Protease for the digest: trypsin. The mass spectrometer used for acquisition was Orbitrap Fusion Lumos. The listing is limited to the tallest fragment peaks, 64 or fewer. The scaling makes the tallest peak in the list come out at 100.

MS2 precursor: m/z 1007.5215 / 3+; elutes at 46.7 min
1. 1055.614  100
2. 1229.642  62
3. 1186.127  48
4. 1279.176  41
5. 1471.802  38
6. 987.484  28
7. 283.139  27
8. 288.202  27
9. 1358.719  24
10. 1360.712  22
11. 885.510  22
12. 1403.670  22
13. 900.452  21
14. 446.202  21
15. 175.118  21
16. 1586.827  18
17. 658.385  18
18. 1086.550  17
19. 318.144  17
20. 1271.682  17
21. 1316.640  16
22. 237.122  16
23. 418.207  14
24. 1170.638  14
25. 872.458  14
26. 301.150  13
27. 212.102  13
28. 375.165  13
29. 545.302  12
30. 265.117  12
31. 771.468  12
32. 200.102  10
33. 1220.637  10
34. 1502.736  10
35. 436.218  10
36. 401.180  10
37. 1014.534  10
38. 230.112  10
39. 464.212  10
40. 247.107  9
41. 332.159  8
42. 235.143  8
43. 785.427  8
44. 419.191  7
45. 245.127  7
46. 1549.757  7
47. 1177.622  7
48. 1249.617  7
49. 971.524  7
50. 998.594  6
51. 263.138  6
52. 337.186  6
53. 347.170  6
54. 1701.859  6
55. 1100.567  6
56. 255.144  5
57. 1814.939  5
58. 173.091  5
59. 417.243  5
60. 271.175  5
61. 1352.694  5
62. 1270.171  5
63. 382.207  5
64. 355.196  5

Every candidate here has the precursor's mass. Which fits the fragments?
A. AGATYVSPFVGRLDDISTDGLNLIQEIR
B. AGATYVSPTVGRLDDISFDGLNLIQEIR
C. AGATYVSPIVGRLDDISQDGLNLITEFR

Best fit: A

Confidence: firm, 99%
Interpreted peaks: 175.118 -> y1 | 288.202 -> y2 | 417.243 -> y3 | 545.302 -> y4 | 658.385 -> y5 | 771.468 -> y6 | 885.510 -> y7 | 998.594 -> y8 | 1055.614 -> y9 | 1170.638 -> y10 | 1271.682 -> y11 | 1358.719 -> y12 | 1471.802 -> y13 | 1586.827 -> y14 | 1701.859 -> y15 | 1814.939 -> y16 | 1014.534 -> y18^2 | 1186.127 -> y21^2 | 1229.642 -> y22^2 | 1279.176 -> y23^2 | 1360.712 -> y24^2 | 200.102 -> b3 | 301.150 -> b4 | 464.212 -> b5 | 1549.757 -> b15 | 271.175 -> y2-NH3 | 1177.622 -> y21-NH3^2 | 1220.637 -> y22-H2O^2 | 1270.171 -> y23-H2O^2 | 283.139 -> b4-H2O | 446.202 -> b5-H2O | 436.218 -> a5 | 173.091 -> AT internal | 212.102 -> GAT-H2O internal | 230.112 -> GAT internal | 235.143 -> YV-CO internal | 237.122 -> TY-CO internal | 245.127 -> PF internal | 247.107 -> TY-H2O internal | 263.138 -> YV internal | 265.117 -> TY internal | 332.159 -> SPF internal